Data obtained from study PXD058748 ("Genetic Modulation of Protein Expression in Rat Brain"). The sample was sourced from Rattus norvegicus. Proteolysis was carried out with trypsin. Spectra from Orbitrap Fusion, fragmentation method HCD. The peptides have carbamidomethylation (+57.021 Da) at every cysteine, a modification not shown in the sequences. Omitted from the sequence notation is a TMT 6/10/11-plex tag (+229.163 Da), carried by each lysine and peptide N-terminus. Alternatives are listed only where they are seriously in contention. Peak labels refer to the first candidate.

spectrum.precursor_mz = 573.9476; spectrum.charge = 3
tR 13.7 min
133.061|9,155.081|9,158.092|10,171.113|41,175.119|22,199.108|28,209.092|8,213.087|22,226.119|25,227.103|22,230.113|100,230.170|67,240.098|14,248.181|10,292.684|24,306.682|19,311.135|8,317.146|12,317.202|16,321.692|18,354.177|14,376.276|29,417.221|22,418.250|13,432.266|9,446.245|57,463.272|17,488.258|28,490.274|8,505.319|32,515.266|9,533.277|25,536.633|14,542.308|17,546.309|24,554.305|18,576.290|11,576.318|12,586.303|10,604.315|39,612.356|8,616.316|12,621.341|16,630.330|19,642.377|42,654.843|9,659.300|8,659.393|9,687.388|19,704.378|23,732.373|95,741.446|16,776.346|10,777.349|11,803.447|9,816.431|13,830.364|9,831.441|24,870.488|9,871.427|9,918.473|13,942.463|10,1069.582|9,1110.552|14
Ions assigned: 158.092 y1-NH3; 175.119 y1; 230.170 whole tag; 317.202 b1; 417.221 y4; 418.250 a2; 446.245 b2; 488.258 y5; 546.309 a3; 616.316 y6; 659.393 a4; 687.388 b4; 776.346 y7; 816.431 b5
Potential peptides:
1) SEQIEQCQAGQGR - 99%
Elemental formula: C65[13C]4H115N22[15N]O26S; Mass error: +0.0 ppm; Explained intensity: 25%; Cleavages seen: 9 of 12; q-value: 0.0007; Measured neutral mass: 1718.821 Da